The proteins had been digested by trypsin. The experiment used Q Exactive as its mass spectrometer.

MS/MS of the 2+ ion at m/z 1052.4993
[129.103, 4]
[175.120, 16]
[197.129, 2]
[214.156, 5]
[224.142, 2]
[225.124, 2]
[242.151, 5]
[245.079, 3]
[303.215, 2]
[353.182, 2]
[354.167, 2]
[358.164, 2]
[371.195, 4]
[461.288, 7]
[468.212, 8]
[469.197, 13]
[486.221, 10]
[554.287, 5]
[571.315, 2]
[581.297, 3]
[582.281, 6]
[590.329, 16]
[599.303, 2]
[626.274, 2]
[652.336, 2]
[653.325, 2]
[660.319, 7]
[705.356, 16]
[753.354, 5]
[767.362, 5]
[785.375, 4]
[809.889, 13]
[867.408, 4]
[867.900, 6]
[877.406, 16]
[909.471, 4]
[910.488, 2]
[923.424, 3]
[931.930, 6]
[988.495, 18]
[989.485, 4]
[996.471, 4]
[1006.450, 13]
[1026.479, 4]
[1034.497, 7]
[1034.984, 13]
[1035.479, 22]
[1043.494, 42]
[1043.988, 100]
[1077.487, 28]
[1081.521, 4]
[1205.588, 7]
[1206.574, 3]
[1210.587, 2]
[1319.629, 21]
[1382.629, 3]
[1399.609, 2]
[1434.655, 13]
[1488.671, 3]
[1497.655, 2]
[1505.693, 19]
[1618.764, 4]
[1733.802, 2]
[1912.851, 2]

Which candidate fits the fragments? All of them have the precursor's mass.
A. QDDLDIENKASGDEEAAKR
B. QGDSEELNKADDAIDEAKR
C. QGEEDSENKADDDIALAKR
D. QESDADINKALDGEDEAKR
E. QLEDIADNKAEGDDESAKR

Chosen: E (QLEDIADNKAEGDDESAKR). How many b and y ions does each candidate match? 3 for A, 2 for B, 2 for C, 2 for D and 24 for E.

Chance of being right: 0.99
Annotated peaks: 1043.988: p-NH3²⁺, 1043.494: p-H2O²⁺, 1077.487: y(10), 1319.629: y(12), 1505.693: y(14), 705.356: y(6), 877.406: y(8), 590.329: y(5), 175.120: y(1), 1434.655: y(13), 1006.450: y(9), 469.197: b(4)-NH3, 809.889: y(15)²⁺, 486.221: b(4), 468.212: b(4)-H2O, 461.288: y(4), 1205.588: y(11), 660.319: y(12)²⁺, 582.281: b(5)-NH3, 931.930: y(17)²⁺, 753.354: y(14)²⁺, 214.156: a(2), 242.151: b(2), 767.362: b(7)-H2O, 1618.764: y(15), 785.375: b(7), 867.408: y(16)²⁺, 371.195: b(3), 1081.521: b(10)-NH3, 1382.629: b(13)-NH3, 245.079: internal-ED, 923.424: y(17)-NH3²⁺, 581.297: b(5)-H2O, 1488.671: y(14)-NH3, 571.315: a(5), 353.182: b(3)-H2O, 1733.802: y(16), 653.325: b(6)-NH3, 1912.851: b(18)-NH3, 599.303: b(5), 652.336: b(6)-H2O, 224.142: b(2)-H2O, 303.215: y(2), 225.124: b(2)-NH3, 358.164: internal-LED, 1497.655: b(14)-NH3, 354.167: b(3)-NH3